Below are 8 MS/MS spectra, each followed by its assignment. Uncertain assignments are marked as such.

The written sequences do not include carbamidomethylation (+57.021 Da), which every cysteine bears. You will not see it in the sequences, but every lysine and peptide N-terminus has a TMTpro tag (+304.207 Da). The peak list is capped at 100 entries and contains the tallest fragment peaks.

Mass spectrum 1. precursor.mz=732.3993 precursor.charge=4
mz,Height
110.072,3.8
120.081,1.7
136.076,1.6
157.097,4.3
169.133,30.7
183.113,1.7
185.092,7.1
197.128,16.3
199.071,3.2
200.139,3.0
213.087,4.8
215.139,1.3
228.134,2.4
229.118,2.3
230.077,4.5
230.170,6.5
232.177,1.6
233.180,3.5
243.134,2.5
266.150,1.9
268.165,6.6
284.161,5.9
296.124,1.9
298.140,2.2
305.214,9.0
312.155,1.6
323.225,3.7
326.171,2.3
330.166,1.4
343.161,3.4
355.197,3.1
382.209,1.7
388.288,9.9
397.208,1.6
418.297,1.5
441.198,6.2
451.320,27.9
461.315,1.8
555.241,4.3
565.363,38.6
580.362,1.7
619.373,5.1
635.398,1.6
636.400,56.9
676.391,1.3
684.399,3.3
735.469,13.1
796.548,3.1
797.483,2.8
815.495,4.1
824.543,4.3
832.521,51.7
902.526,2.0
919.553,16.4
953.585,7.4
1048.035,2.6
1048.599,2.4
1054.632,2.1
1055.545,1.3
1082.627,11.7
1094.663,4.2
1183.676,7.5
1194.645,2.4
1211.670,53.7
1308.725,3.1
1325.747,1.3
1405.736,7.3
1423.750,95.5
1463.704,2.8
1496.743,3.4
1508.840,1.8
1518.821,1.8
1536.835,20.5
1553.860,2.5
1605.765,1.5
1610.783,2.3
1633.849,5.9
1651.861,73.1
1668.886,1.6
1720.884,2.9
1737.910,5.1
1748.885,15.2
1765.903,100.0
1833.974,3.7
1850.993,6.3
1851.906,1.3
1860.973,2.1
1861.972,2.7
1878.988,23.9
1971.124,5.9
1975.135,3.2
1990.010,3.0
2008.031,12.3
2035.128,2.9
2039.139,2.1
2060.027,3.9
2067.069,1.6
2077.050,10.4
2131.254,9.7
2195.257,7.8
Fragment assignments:
451.320  y1 +K
565.363  y2 +N
636.400  y3 +A
735.469  y4 +V
832.521  y5 +P
919.553  y6 +S
1048.599  y7 +E
461.315  b1 +R
824.543  b4 +LHI
953.585  b5 +E
1082.627  b6 +E
1211.670  b7 +E
1308.725  b8 +P
1423.750  b9 +D
1536.835  b10 +L
1651.861  b11 +D
1765.903  b12 +N
1878.988  b13 +L
2008.031  b14 +E
1048.035  b15^2 +S
619.373  y3-NH3
815.495  y5-NH3
902.526  y6-NH3
1194.645  b7-NH3
1405.736  b9-H2O
1518.821  b10-H2O
1633.849  b11-H2O
1748.885  b12-NH3
1860.973  b13-H2O
1861.972  b13-NH3
1990.010  b14-H2O
2077.050  b15-H2O
796.548  a4
1054.632  a6
1183.676  a7
1508.840  a10
1737.910  a12
1850.993  a13
157.097  SP-CO internal
169.133  PV-CO internal
185.092  SP internal
197.128  PV internal
200.139  NL-CO internal
213.087  PD internal
215.139  IE-CO internal
228.134  NL internal
229.118  DL internal
230.077  DN internal
243.134  IE internal
266.150  SPV-H2O internal
268.165  PVA internal
284.161  SPV internal
312.155  LES-H2O internal
326.171  PDL internal
330.166  LES internal
343.161  LDN internal
355.197  SPVA internal
382.209  PVAN internal
441.198  PDLD internal
555.241  PDLDN internal
110.072  H immonium
305.214  intact tag
Likeliest peptide: RLHIEEEPDLDNLESPVANK, probability 0.99
Modifications: only the fixed ones
Elemental formula: C115[13C]14H210N30[15N]4O42
Precursor mass error: -0.4 ppm
Neutral mass: 2925.568 Da

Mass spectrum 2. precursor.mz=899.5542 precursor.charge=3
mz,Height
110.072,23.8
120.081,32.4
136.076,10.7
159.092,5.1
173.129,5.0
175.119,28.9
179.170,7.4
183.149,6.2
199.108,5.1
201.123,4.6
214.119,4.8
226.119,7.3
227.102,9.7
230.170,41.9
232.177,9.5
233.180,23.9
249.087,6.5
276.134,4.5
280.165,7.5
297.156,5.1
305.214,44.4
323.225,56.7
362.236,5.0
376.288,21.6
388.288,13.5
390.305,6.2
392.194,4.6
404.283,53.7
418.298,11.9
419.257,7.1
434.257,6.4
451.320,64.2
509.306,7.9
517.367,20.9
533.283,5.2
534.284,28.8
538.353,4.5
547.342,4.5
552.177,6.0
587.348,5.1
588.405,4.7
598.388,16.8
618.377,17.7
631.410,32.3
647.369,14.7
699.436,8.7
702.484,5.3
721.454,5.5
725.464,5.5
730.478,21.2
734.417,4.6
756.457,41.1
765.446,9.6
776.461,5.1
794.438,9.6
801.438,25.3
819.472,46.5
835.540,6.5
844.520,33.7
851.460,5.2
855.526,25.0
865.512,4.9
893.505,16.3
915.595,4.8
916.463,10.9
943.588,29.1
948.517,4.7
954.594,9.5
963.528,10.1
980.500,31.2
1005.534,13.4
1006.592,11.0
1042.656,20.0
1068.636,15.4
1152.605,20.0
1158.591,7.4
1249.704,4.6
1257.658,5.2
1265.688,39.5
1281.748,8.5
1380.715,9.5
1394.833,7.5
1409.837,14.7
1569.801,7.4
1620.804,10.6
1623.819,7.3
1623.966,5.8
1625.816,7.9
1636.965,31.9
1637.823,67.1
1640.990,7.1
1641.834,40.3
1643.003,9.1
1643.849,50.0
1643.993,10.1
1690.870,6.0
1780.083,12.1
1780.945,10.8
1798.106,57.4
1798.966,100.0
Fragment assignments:
451.320  y1 +K
538.353  y2 +S
404.283  b1 +V
647.369  b4 +ADG
376.288  a1
305.214  intact tag
Likeliest peptide: VADGLVKVQ(deam)VALGNIASK picked at isotope +1, probability 0.60 or GLEIAIKQRIDDALTK, probability 0.10 or VADGLVKVQVALGNIASK picked at isotope +2, probability 0.05
Neutral mass: 2695.641 Da (M+1 peak)

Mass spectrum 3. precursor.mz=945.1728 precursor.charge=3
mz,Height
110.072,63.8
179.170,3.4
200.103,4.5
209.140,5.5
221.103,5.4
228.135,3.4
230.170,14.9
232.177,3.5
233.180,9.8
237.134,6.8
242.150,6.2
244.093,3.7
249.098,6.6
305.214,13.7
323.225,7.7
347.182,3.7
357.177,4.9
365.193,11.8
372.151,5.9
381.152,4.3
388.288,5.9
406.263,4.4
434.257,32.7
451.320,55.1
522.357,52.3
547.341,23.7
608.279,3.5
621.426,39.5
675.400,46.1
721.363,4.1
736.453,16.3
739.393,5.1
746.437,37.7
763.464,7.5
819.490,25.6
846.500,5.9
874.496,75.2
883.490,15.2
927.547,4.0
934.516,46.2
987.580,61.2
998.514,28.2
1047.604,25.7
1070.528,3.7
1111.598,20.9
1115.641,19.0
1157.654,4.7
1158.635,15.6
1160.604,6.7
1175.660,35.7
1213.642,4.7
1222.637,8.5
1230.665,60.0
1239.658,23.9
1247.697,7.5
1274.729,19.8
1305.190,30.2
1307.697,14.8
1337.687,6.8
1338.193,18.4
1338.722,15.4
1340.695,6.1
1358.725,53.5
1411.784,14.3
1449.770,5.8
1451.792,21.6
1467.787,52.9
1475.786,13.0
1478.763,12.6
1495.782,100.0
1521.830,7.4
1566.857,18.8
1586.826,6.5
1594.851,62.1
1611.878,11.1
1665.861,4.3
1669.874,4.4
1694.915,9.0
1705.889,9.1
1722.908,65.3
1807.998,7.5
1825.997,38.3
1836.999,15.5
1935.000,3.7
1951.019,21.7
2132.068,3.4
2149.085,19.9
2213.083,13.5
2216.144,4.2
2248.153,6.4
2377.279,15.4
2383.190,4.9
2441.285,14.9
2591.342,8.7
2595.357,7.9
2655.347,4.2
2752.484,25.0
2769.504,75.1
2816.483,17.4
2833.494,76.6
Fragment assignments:
451.320  y1 +K
522.357  y2 +A
621.426  y3 +V
736.453  y4 +D
883.490  y5 +M(ox)
998.514  y6 +D
1111.598  y7 +I
1239.658  y8 +Q
1338.722  y9 +V
1475.786  y10 +H
434.257  b1 +E
547.341  b2 +L
675.400  b3 +Q
746.437  b4 +A
874.496  b5 +Q
987.580  b6 +I
1115.641  b7 +Q
1230.665  b8 +D
1358.725  b9 +Q
1495.782  b10 +H
1594.851  b11 +V
1722.908  b12 +Q
1951.019  b14 +ID
2213.083  b16 +M(ox)D
2383.190  b18 +VA
819.490  y5-CH4SO
934.516  y6-CH4SO
1047.604  y7-CH4SO
1175.660  y8-CH4SO
1222.637  y8-NH3
1274.729  y9-CH4SO
1411.784  y10-CH4SO
1586.826  y11-NH3
1213.642  b8-NH3
1478.763  b10-NH3
739.393  b10-H2O^2
1705.889  b12-NH3
2149.085  b16-CH4SO
2248.153  b17-CH4SO
406.263  a1
846.500  a5
1467.787  a10
1566.857  a11
1694.915  a12
2833.494  parent
200.103  QA internal
209.140  HV-CO internal
228.135  VQ internal
237.134  HV internal
242.150  LQ internal
244.093  QD internal
357.177  IQD internal
365.193  QHV internal
372.151  QDQ internal
381.152  DQH internal
110.072  H immonium
305.214  intact tag
Likeliest peptide: ELQAQIQDQHVQIDM(ox)DVAK, probability 0.99
Modifications: oxidation on M15
Elemental formula: C109[13C]14H203N29[15N]4O40S
Precursor mass error: +1.0 ppm
Neutral mass: 2832.497 Da

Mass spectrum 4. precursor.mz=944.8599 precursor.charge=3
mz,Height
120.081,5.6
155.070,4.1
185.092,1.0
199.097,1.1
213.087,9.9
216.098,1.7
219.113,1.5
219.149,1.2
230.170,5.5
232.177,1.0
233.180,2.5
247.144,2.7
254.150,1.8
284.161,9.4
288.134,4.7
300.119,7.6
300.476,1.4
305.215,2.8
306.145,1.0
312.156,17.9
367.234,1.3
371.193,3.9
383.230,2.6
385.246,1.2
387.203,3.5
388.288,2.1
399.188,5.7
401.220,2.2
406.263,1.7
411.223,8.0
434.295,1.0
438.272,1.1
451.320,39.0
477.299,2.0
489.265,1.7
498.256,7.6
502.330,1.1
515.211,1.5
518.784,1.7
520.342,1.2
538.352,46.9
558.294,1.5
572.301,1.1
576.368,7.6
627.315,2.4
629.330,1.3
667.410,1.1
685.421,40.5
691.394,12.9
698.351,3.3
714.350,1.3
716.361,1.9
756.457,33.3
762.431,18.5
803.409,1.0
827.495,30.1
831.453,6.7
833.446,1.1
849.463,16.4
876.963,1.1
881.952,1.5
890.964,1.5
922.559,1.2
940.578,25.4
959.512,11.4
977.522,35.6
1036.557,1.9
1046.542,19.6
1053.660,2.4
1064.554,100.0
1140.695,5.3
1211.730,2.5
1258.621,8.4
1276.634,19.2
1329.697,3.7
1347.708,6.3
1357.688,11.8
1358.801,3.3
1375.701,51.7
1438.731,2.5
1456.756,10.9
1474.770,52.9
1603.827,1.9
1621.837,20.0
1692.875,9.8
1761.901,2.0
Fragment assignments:
451.320  y1 +K
538.352  y2 +S
685.421  y3 +F
756.457  y4 +A
827.495  y5 +A
940.578  y6 +L
1053.660  y7 +I
1140.695  y8 +S
1211.730  y9 +A
1358.801  y10 +F
406.263  b1 +T
477.299  b2 +A
576.368  b3 +V
691.394  b4 +D
762.431  b5 +A
849.463  b6 +S
977.522  b7 +Q
1064.554  b8 +S
1276.634  b10 +PD
1375.701  b11 +V
1474.770  b12 +V
1621.837  b13 +F
1692.875  b14 +A
434.295  y1-NH3
520.342  y2-H2O
667.410  y3-H2O
922.559  y6-H2O
831.453  b6-H2O
959.512  b7-H2O
1046.542  b8-H2O
1258.621  b10-H2O
1357.688  b11-H2O
1456.756  b12-H2O
1603.827  b13-H2O
1761.901  b15-H2O
1036.557  a8
1347.708  a11
185.092  SP internal
213.087  PD internal
216.098  SQ internal
219.113  FA internal
219.149  VF-CO internal
247.144  VF internal
288.134  FAS-H2O internal
300.119  SPD internal
306.145  FAS internal
312.156  PDV internal
385.246  ASIL internal
399.188  SPDV internal
411.223  PDVV internal
558.294  PDVVF internal
629.330  PDVVFA internal
120.081  F immonium
305.215  intact tag
Likeliest peptide: TAVDASQSPDVVFASILAAFSK, probability 0.99
Modifications: only the fixed ones
Elemental formula: C116[13C]14H208N26[15N]4O39
Precursor mass error: +0.4 ppm
Neutral mass: 2831.558 Da

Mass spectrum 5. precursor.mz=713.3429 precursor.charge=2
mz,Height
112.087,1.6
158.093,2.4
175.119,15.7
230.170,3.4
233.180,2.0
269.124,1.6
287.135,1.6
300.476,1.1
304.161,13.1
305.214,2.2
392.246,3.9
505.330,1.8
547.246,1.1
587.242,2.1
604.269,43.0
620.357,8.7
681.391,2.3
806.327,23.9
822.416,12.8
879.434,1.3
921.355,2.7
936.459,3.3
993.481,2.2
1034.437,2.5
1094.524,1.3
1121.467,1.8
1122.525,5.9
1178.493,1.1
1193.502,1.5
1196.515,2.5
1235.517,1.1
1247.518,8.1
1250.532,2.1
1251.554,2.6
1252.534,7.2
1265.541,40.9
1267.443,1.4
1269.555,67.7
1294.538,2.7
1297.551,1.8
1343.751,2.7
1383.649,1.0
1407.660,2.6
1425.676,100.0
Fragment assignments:
175.119  y1 +R
304.161  y2 +E
547.246  y5 +GGE
604.269  y6 +G
806.327  y8 +SN(deam)
921.355  y9 +D
1034.437  y10 +L
392.246  b1 +S
505.330  b2 +L
620.357  b3 +D
822.416  b5 +SN(deam)
879.434  b6 +G
936.459  b7 +G
993.481  b8 +G
1122.525  b9 +E
1251.554  b10 +E
158.093  y1-NH3
287.135  y2-NH3
587.242  y6-NH3
1094.524  a9
1425.676  parent
112.087  R-NH3 immonium
305.214  intact tag
Likeliest peptide: SLDSN(deam)GGGEER, probability 0.99
Modifications: deamidation on N5
Elemental formula: C50[13C]7H93N15[15N]2O25
Precursor mass error: +0.6 ppm
Neutral mass: 1424.671 Da

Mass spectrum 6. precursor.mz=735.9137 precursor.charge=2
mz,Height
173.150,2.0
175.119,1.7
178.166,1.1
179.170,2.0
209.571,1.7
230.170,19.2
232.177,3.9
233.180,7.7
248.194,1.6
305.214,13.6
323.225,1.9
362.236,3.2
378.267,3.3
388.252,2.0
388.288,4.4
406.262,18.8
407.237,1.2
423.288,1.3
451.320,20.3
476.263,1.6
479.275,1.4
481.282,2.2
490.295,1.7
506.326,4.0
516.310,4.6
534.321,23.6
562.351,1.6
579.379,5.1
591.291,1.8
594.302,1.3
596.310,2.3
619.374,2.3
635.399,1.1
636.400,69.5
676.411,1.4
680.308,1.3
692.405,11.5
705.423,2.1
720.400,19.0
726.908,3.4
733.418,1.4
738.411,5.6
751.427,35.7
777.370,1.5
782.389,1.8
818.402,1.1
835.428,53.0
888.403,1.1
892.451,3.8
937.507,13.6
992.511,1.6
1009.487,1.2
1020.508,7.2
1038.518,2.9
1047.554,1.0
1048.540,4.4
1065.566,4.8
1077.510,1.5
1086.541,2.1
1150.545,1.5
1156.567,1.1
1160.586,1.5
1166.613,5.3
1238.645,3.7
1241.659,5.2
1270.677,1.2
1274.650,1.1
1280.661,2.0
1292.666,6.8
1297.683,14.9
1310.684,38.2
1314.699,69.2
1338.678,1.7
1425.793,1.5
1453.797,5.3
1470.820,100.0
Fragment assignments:
451.320  y1 +K
579.379  y2 +Q
636.400  y3 +G
751.427  y4 +N(deam)
937.507  y5 +W
1065.566  y6 +Q
406.262  b1 +T
534.321  b2 +Q
720.400  b3 +W
835.428  b4 +N(deam)
892.451  b5 +G
1020.508  b6 +Q
562.351  y2-NH3
619.374  y3-NH3
733.418  y4-H2O
1048.540  y6-NH3
516.310  b2-H2O
818.402  b4-NH3
378.267  a1
506.326  a2
692.405  a3
992.511  a6
726.908  parent-H2O^2
1470.820  parent
305.214  intact tag
Likeliest peptide: TQWN(deam)GQK, probability 0.99
Modifications: deamidation on N4
Elemental formula: C53[13C]14H105N13[15N]4O19
Precursor mass error: +0.3 ppm
Neutral mass: 1469.813 Da

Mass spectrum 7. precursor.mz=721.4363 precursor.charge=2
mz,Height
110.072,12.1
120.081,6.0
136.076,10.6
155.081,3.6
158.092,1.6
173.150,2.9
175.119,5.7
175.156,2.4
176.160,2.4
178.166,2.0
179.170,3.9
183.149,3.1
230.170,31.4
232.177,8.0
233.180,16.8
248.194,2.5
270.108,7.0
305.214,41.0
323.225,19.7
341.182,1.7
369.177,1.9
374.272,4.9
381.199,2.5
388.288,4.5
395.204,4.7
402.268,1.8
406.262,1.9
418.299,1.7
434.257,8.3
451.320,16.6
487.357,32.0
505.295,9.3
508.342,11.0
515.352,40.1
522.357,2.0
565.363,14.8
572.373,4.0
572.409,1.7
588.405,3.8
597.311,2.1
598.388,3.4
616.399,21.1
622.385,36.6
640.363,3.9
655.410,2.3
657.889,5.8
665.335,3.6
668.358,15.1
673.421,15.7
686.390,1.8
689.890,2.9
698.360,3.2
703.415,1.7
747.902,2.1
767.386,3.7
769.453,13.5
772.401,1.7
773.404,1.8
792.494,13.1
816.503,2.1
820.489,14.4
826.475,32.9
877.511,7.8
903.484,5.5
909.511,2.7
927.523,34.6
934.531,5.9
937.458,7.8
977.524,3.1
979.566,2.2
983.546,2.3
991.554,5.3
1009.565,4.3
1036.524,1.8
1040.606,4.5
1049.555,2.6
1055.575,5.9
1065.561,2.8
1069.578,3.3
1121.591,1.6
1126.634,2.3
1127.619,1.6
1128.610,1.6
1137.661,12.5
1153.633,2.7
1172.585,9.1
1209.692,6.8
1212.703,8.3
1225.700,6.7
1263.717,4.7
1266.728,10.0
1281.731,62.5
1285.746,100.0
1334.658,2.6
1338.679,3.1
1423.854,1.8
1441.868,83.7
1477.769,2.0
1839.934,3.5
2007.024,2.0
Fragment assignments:
451.320  y1 +K
508.342  y2 +G
565.363  y3 +G
622.385  y4 +G
769.453  y5 +F
826.475  y6 +G
927.523  y7 +T
1040.606  y8 +I
402.268  b1 +P
515.352  b2 +I
616.399  b3 +T
673.421  b4 +G
820.489  b5 +F
877.511  b6 +G
934.531  b7 +G
991.554  b8 +G
909.511  y7-H2O
598.388  b3-H2O
655.410  b4-H2O
374.272  a1
487.357  a2
588.405  a3
792.494  a5
1441.868  parent
120.081  F immonium
305.214  intact tag
Likeliest peptide: PITGFGGGK, probability 0.99
Modifications: only the fixed ones
Elemental formula: C54[13C]14H110N12[15N]4O17
Precursor mass error: -0.4 ppm
Neutral mass: 1440.858 Da

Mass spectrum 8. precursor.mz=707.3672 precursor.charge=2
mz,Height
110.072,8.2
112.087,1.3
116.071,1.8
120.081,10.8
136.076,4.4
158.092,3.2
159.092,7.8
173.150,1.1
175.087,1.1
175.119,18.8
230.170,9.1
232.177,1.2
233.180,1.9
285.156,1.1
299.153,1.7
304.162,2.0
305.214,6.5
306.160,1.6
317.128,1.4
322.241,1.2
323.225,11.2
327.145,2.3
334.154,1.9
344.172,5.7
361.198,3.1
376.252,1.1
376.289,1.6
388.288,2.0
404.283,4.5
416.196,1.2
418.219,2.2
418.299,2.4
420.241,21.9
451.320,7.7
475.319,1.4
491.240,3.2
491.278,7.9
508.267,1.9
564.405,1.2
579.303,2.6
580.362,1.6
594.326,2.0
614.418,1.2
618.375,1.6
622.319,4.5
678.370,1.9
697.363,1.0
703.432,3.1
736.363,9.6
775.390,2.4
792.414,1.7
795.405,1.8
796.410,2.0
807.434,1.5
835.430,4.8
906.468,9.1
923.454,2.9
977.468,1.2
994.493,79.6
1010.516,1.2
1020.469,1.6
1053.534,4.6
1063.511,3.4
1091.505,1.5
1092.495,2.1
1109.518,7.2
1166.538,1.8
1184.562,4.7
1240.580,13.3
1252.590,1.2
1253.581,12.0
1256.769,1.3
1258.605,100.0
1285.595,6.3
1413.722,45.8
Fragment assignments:
175.119  y1 +R
361.198  y2 +W
508.267  y3 +F
579.303  y4 +A
678.370  y5 +V
792.414  y6 +N
923.454  y7 +M
994.493  y8 +A
420.241  b1 +N(deam)
491.278  b2 +A
622.319  b3 +M
736.363  b4 +N
835.430  b5 +V
906.468  b6 +A
1053.534  b7 +F
158.092  y1-NH3
344.172  y2-NH3
491.240  y3-NH3
775.390  y6-NH3
977.468  y8-NH3
594.326  a3
807.434  a5
1413.722  parent
285.156  NVA internal
306.160  FW-CO internal
317.128  AMN internal
334.154  FW internal
416.196  AMNV internal
112.087  R-NH3 immonium
120.081  F immonium
159.092  W immonium
305.214  intact tag
Likeliest peptide: N(deam)AMNVAFWR, probability 0.99
Modifications: deamidation on N1
Elemental formula: C58[13C]7H97N15[15N]2O16S
Precursor mass error: +0.2 ppm
Neutral mass: 1412.720 Da

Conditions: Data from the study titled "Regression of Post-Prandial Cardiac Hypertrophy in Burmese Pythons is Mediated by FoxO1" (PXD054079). Organism: Python bivittatus. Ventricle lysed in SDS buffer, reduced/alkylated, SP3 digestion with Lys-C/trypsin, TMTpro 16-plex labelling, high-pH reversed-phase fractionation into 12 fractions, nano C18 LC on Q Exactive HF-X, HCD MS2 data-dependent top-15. The protease here was trypsin. Acquisition instrument: Q Exactive HF-X. Fragment m/z values are singly charged equivalents where a charge could be assigned, and as recorded otherwise.